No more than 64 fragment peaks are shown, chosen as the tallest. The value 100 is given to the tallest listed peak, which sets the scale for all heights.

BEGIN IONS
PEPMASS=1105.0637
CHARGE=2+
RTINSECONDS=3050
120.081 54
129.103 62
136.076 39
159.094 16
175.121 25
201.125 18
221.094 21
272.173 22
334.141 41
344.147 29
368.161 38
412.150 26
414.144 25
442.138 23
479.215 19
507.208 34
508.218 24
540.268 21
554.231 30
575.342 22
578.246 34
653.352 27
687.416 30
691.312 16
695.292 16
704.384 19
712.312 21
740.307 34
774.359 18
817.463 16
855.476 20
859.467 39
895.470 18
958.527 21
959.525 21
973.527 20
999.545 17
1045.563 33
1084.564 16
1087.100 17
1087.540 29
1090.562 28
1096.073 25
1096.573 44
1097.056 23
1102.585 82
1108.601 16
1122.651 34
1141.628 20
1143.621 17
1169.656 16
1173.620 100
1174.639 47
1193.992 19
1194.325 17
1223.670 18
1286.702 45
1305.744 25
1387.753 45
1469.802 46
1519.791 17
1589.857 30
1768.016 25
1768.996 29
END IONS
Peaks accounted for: 136.076 -> immonium Y, 175.121 -> y1, 201.125 -> a2, 344.147 -> b3, 479.215 -> a4, 507.208 -> b4, 687.416 -> y6, 859.467 -> y8, 958.527 -> y9, 959.525 -> y9 iso1, 1045.563 -> y10, 1084.564 -> y11-H2O, 1096.073 -> prec-H2O^2, 1096.573 -> prec-H2O^2 iso1, 1102.585 -> y11, 1173.620 -> y12, 1286.702 -> y13, 1387.753 -> y14, 1589.857 -> y16
Top hit: IDDYIAMTIAGSVGDAQSLIR [99%]
PTMs: none | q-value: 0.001 | Protein: Proteasome subunit beta (psmB, Q6LZD4) | Measured neutral mass: 2208.113 Da | Order not shown by the fragments: I1-D3, A6-M7, G14-D15, A16-I20
Further peaks fit a co-eluting peptide: GYFADWPVEDVIIEKVTVE, charge 2, m/z 1105.06; its peaks: 221.094 -> b2, 368.161 -> b3, 575.342 -> y5, 704.384 -> y6, 740.307 -> b6, 817.463 -> y7, 1469.802 -> y13

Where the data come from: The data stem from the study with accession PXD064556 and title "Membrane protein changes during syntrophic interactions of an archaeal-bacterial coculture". Organisms in this study: Nitratidesulfovibrio vulgaris str. Hildenborough and Methanococcus maripaludis S2. Conditions of this sample: treatment: monoculture; material: whole cells; medium: CCMA medium, anaerobic, 37 °C; time: stationary phase. The digestion used trypsin. Instrument: Orbitrap Exploris 480; fragmentation: HCD.